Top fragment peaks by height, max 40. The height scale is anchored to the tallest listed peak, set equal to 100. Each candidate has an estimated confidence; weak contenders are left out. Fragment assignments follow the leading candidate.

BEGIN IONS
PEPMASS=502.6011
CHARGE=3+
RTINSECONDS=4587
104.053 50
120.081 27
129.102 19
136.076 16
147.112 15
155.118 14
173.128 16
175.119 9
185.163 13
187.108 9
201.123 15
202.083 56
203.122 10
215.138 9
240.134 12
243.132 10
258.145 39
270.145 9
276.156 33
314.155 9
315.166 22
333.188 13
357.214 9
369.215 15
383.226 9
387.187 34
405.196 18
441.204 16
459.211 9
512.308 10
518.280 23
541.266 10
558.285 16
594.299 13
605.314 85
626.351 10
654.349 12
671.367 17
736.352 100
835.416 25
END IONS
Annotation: 104.053 [imm. M]; 129.102 [y1-H2O]; 147.112 [y1]; 173.128 [int. SI-CO]; 187.108 [int. VS]; 201.123 [int. SI]; 202.083 [b2]; 215.138 [int. IE-CO]; 243.132 [int. IE]; 258.145 [y2-H2O]; 276.156 [y2]; 315.166 [b3]; 357.214 [int. LVSG]; 387.187 [y3-H2O]; 405.196 [y3]; 518.280 [y4]; 541.266 [b6-NH3]; 558.285 [b6]; 605.314 [y5]; 654.349 [b7-NH3]; 671.367 [b7]; 736.352 [y6]; 835.416 [y7]
First choice: SNLVSGLVMSIEEK
Confidence: high
Mods: none; Calculated mass: 1504.7807 Da; Precursor mass error: +0.5 ppm; Matched intensity: 75%; Backbone bonds with an ion: 10 of 13; From protein: Prenylcysteine oxidase 1 (PCYOX1, F1N2K1); Protein's organism: Bos taurus; Precursor neutral mass: 1504.781 Da; Order taken from the database: S1-N2, V4-G6

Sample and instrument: The sample was taken from Bos taurus. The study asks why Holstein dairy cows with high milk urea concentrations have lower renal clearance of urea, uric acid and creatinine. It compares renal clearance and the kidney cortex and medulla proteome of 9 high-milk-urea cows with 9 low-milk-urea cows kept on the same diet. Experimental condition: strain: German Holstein; material: kidney cortex and medulla; medium: total mixed ration, 15% crude protein. For digestion, trypsin was used. What were the spectra measured on? Q Exactive HF.